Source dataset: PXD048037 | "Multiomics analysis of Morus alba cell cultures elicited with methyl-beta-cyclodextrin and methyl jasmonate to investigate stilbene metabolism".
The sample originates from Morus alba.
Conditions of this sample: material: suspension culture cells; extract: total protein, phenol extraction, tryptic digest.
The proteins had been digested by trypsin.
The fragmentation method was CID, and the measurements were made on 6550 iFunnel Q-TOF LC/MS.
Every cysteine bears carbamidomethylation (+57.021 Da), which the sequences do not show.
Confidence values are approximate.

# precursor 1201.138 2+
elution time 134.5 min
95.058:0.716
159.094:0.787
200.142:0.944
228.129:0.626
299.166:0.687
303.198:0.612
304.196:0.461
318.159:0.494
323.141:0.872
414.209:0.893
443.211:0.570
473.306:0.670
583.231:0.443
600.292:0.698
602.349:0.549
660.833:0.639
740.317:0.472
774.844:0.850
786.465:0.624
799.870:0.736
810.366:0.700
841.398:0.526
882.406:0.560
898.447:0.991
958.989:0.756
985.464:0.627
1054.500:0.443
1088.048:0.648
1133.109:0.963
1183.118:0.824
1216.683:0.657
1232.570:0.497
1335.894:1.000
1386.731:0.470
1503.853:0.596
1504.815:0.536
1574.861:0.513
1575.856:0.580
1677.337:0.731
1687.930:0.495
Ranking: {"NIWANDLASSLSTLEALEGIVGK": 0.90}
Mods: none
Elemental formula: C106H173N27O36
Share of listed intensity explained: 43%
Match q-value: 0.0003
Observed mass: 2400.261 Da
Explained peaks: 159.094 = immonium W; 200.142 = a2; 303.198 = y3; 414.209 = b3; 443.211 = EALE internal; 473.306 = y5; 602.349 = y6; 786.465 = y8; 810.366 = b7-NH3; 898.447 = b8; 985.464 = b9; 1054.500 = b10-H2O; 1216.683 = y12; 1503.853 = y15; 1574.861 = y16; 1575.856 = y16 iso1; 1687.930 = y17